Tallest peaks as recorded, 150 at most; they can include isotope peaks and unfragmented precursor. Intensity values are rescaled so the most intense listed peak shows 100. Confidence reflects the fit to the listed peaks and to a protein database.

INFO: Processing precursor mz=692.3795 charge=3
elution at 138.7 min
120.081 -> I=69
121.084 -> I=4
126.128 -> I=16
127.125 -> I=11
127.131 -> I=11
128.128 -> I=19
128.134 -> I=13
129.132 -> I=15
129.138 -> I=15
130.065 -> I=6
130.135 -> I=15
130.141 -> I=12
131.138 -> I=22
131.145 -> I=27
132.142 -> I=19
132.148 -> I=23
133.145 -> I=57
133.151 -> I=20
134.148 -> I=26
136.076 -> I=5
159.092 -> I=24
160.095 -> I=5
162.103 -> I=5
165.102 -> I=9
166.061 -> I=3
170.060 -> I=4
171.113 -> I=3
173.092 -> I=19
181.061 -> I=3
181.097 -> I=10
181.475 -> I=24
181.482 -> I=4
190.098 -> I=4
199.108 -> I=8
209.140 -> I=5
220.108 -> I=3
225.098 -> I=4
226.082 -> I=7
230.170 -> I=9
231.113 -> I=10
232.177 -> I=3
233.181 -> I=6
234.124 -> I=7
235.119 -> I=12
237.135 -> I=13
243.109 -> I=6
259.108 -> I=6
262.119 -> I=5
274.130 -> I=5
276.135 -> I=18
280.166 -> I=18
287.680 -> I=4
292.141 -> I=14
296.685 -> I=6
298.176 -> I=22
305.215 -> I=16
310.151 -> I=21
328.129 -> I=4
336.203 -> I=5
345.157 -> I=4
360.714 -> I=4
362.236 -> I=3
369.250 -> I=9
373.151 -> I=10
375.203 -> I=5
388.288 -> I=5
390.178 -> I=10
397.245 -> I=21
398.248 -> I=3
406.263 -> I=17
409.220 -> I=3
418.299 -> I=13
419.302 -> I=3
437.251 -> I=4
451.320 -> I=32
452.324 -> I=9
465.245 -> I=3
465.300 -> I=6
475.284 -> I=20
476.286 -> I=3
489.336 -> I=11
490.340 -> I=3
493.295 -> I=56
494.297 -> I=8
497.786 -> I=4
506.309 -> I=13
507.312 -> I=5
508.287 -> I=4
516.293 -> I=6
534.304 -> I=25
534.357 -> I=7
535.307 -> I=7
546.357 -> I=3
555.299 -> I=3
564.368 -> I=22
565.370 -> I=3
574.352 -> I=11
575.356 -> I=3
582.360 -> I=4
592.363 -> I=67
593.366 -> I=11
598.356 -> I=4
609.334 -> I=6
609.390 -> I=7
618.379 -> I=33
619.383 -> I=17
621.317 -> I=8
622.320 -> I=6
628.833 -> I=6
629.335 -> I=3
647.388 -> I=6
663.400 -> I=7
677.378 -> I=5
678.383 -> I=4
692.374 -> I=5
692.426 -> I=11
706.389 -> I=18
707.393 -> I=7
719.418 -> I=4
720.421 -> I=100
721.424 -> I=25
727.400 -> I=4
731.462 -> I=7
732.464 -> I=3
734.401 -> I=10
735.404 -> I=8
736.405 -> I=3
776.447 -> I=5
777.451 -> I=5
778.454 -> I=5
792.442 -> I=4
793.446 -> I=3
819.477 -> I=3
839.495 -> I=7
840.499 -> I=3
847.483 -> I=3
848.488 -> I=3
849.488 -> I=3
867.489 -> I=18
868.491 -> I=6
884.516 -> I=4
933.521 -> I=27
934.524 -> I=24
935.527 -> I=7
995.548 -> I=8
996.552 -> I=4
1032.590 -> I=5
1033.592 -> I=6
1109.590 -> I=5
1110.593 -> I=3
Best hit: [+304.2071]-TSVQFQNFLPTVVHPG
Estimated confidence: 0.99
Mods: a TMTpro tag on the N-terminus
Elemental formula: C90[13C]7H148N22[15N]2O26
Precursor error: -0.3 ppm
Bonds covered: 14 of 15
Protein match: AP-2 complex subunit alpha-1 (Ap2a1, P17426)
Position in protein: 784-799
Species: Mus musculus
Order taken from the database: P15-G16
Matched peaks: 120.081 immonium F; 121.084 immonium F 13C; 126.128 reporter; 127.125 reporter; 127.131 reporter; 128.128 reporter; 128.134 reporter; 129.132 reporter; 129.138 reporter; 130.135 reporter; 130.141 reporter; 131.138 reporter; 131.145 reporter; 132.142 reporter; 132.148 reporter; 133.145 reporter; 133.151 reporter; 134.148 reporter; 171.113 PT-CO internal; 173.092 y(2); 181.097 PT-H2O internal; 199.108 PT internal; 209.140 VH-CO internal; 234.124 NF-CO internal; 235.119 HP internal; 237.135 VH internal; 243.109 QN internal; 262.119 NF internal; 276.135 QF internal; 280.166 PTV-H2O internal; 292.141 y(3)-H2O; 298.176 PTV internal; 305.215 tag ion; 310.151 y(3); 336.203 VVH internal; 375.203 VQF internal; 390.178 FQN internal; 397.245 PTVV internal; 398.248 PTVV internal 13C; 406.263 b(1); 409.220 y(4); 437.251 TVVH internal; 465.300 a(2); 475.284 b(2)-H2O; 476.286 b(2)-H2O 13C; 493.295 b(2); 494.297 b(2) 13C; 508.287 y(5); 534.304 PTVVH internal; 535.307 PTVVH internal 13C; 564.368 a(3); 565.370 a(3) 13C; 574.352 b(3)-H2O; 575.356 b(3)-H2O 13C; 592.363 b(3); 593.366 b(3) 13C; 609.334 y(6); 692.426 a(4); 706.389 y(7); 707.393 y(7) 13C; 720.421 b(4); 721.424 b(4) 13C; 819.477 y(8); 839.495 a(5); 840.499 a(5) 13C; 867.489 b(5); 868.491 b(5) 13C; 995.548 b(6); 996.552 b(6) 13C; 1109.590 b(7); 1110.593 b(7) 13C

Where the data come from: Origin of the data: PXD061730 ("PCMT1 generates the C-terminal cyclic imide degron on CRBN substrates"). The study's record names Homo sapiens and Mus musculus. Sample conditions: run type: fraction series; material: hippocampus; tmt channels: wild type and Crbn knockout mice (4 each); fraction: 7. Enzymatic digestion was performed using trypsin. Note that the data were acquired on Orbitrap Eclipse with HCD fragmentation.